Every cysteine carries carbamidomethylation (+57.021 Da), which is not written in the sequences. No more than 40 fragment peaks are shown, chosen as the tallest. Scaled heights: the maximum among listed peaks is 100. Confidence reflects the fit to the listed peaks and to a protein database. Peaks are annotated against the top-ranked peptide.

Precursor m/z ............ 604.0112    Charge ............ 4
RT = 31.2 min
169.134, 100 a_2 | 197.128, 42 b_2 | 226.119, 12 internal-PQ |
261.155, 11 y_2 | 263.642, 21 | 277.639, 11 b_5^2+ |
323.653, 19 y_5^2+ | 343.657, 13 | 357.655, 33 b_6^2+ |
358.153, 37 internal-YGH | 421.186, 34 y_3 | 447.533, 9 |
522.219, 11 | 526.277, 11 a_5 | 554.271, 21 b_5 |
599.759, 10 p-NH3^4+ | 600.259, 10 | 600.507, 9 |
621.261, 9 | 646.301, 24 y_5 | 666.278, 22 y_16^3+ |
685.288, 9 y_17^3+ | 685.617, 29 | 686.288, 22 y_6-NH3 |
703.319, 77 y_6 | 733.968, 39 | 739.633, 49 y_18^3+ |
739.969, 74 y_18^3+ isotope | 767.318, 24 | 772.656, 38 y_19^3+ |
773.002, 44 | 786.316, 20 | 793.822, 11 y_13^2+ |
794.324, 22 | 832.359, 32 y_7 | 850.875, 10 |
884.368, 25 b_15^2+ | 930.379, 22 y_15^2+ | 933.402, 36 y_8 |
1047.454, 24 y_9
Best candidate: PVYGHCLNCQHNTEGPQCNK
Estimated probability: 99%
Mods: only the fixed ones
Mass error: -0.0 ppm
Matched intensity: 75%
Cleavages seen: 14 of 19
Protein: Basement membrane-specific heparan sulfate proteoglycan core protein (HSPG2, P98160)
Species: Homo sapiens
Neutral mass: 2412.016 Da
Stretches of unproven order: N8-H11, P16-Q17, N19-K20

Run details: Sample species: Homo sapiens. Exosomes secreted by four epithelial ovarian cancer cell lines (OVCAR3, OVCAR433, OVCAR5, SKOV3) were profiled by shotgun proteomics to achieve deep coverage. The exosome proteomes were compared with public exosome data and the NCI 60 cell line proteome; each cell line was sampled at different passages with duplicate injections. Recorded for this sample: strain: OVCAR433; material: exosomes from cell culture; health: epithelial ovarian cancer; method: Q Exactive LC-MS/MS. The peptide ions were fragmented by HCD.